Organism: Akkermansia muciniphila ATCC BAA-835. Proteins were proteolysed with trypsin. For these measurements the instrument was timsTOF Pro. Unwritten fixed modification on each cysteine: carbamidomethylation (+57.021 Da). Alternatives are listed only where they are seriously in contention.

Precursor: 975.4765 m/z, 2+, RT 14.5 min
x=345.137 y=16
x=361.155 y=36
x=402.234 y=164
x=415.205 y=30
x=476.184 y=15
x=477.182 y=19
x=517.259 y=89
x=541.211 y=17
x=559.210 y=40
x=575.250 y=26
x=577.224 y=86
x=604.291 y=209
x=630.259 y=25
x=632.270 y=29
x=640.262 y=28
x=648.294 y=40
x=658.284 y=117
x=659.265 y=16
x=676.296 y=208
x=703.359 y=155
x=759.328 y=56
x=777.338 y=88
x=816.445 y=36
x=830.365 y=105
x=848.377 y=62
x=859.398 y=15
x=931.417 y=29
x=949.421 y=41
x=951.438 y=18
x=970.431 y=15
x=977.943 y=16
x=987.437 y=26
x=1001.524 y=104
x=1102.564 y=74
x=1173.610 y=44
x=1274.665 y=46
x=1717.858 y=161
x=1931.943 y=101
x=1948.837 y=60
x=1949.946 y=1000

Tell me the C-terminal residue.
Lysine (K).

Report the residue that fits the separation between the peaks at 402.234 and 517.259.
The interval measures 115.025 and matches aspartate (D), residue mass 115.027.

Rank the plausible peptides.
TMQDTVTATGQIVSDPASK
Estimated probability: 99%

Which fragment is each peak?
internal QDT = 345.137; b3 = 361.155; y4 = 402.234; b4 = 476.184; y5 = 517.259; b5-H2O = 559.210; b5 = 577.224; y6 = 604.291; b6-H2O = 658.284; b6-NH3 = 659.265; b6 = 676.296; y7 = 703.359; b7-H2O = 759.328; b7 = 777.338; y8 = 816.445; b8-H2O = 830.365; b8 = 848.377; b9-H2O = 931.417; b9 = 949.421; y10 = 1001.524; y11 = 1102.564; y12 = 1173.610; y13 = 1274.665; y17 = 1717.858; precursor = 1949.946

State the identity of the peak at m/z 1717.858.
m/z 1717.858 = y17; the last 17 residues (QDTVTATGQIVSDPASK), charge 1+.